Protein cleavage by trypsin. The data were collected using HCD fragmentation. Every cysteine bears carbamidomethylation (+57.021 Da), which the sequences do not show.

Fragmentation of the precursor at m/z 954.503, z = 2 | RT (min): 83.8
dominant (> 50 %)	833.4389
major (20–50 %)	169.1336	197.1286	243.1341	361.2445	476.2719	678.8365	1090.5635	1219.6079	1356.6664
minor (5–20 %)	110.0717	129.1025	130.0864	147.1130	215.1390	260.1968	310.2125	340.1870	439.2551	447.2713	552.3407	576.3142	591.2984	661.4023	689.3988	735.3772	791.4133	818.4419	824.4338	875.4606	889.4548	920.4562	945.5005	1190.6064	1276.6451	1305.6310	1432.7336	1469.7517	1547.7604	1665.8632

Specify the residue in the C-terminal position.
K (lysine).

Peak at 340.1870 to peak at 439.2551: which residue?
The gap comes to 99.0681. The residue that fits is valine (V), residue mass 99.0684.

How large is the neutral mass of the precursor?
Using (m/z − 1.00728) × 2, the mass is 1906.991 Da.

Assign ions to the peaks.
| m/z | ion |
|---|---|
| 110.0717 | imm H |
| 129.1025 | y1-H2O |
| 130.0864 | y1-NH3 |
| 147.1130 | y1 |
| 169.1336 | int. PV-CO |
| 197.1286 | int. PV |
| 215.1390 | a2 |
| 243.1341 | b2 |
| 260.1968 | y2 |
| 310.2125 | int. PVL |
| 340.1870 | b3 |
| 361.2445 | y3 |
| 439.2551 | b4 |
| 447.2713 | int. PVLH |
| 476.2719 | y4 |
| 552.3407 | b5 |
| 576.3142 | int. PVLHE |
| 591.2984 | y5 |
| 661.4023 | a6 |
| 678.8365 | y12++ |
| 689.3988 | b6 |
| 735.3772 | y13++ |
| 791.4133 | y7 |
| 818.4419 | b7 |
| 824.4338 | y15-H2O++ |
| 833.4389 | y15++ |
| 875.4606 | b8 |
| 889.4548 | y16-NH3++ |
| 920.4562 | y8 |
| 945.5005 | precursor-H2O++ |
| 1090.5635 | y10 |
| 1219.6079 | y11 |
| 1356.6664 | y12 |
| 1432.7336 | b13 |
| 1469.7517 | y13 |
| 1547.7604 | b14 |
| 1665.8632 | y15 |

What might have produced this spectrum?
LEPVLHEGLETVDN[Deamidated]TLK
Match confidence: confident, 99%